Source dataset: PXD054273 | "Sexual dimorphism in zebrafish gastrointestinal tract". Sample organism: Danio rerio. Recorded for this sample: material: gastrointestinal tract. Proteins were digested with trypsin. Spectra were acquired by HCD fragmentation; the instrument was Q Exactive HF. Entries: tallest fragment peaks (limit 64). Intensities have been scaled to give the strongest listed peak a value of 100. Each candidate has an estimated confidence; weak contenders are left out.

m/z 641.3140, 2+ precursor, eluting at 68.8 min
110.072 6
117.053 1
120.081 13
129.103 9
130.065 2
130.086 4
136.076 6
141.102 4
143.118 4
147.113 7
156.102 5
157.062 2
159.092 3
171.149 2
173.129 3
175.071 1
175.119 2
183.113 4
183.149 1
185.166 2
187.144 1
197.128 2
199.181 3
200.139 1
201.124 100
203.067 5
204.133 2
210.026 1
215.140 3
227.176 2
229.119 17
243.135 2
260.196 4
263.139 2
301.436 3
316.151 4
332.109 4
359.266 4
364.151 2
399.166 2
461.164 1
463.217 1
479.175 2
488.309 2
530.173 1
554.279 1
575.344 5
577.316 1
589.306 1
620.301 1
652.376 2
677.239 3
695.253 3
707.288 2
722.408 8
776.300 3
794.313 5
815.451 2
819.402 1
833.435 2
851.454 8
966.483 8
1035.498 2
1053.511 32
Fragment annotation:
Imm-F: 120.081
y1-H2O+: 129.103
y1-NH3+: 130.086
y1+: 147.113
int(SD-CO): 175.071
a2+: 201.124
int(SD): 203.067
b2+: 229.119
y2+: 260.196
b3+: 316.151
int(SDE): 332.109
y3+: 359.266
int(EFS): 364.151
int(FSEV): 463.217
int(SDEF): 479.175
y4+: 488.309
y5+: 575.344
b6+: 707.288
y6+: 722.408
b7-H2O+: 776.300
b7+: 794.313
y7-H2O+: 833.435
y7+: 851.454
y8+: 966.483
y9-H2O+: 1035.498
y9+: 1053.511
Potential peptides:
* DISDEFSEVIK, probability 99%
Chemical formula: C56H88N12O22 | Calculated mass: 1280.6136 Da | Backbone bonds with an ion: 9 of 10 | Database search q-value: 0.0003 | Termini: one end was not made by the enzyme